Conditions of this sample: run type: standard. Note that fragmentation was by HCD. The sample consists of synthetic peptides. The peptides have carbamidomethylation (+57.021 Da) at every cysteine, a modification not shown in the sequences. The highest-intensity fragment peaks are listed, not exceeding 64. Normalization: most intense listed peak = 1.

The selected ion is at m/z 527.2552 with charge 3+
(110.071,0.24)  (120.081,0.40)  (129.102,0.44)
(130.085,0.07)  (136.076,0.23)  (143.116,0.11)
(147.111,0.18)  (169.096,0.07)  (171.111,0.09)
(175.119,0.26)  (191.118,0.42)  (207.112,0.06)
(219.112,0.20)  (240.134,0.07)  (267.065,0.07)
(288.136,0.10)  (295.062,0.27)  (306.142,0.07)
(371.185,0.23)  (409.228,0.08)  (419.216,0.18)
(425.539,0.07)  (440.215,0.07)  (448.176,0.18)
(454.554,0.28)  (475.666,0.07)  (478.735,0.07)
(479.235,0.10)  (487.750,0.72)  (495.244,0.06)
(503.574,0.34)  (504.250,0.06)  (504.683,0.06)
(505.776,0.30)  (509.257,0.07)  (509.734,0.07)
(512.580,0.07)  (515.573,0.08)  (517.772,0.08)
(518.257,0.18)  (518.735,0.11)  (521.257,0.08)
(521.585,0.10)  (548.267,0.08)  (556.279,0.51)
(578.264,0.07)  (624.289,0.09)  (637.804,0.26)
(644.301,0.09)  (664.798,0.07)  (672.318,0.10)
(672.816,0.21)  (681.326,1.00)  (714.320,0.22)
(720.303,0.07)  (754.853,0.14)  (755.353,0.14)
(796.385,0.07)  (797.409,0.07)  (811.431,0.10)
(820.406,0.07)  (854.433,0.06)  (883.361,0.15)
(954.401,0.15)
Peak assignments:
y1 +R	175.119
y7^2	419.216
y8^2 +H	487.750
y9^2 +H	556.279
y10^2 +Y	637.804
y10^3	425.539
y11^2 +S	681.326
y11^3	454.554
y12^2 +F	754.853
y12^3	503.574
b2 +AF	219.112
b3 +S	306.142
y7-NH3	820.406
y8-NH3^2	479.235
y11-H2O^2	672.318
y11-NH3^2	672.816
b3-H2O	288.136
a2	191.118
p-H2O^3	521.257
p-NH3^3	521.585
H immonium	110.071
F immonium	120.081
Y immonium	136.076
y12^2 M+1	755.353
Interpretation: AFSYHHSFQSRGR
ID confidence: secure, 99%
Chemical formula: C70H98N24O19
Theoretical neutral mass: 1578.7440 Da
Error: -0.1 ppm
Share of listed intensity explained: 58%
Backbone bonds with an ion: 7 of 12
Precursor neutral mass: 1578.744 Da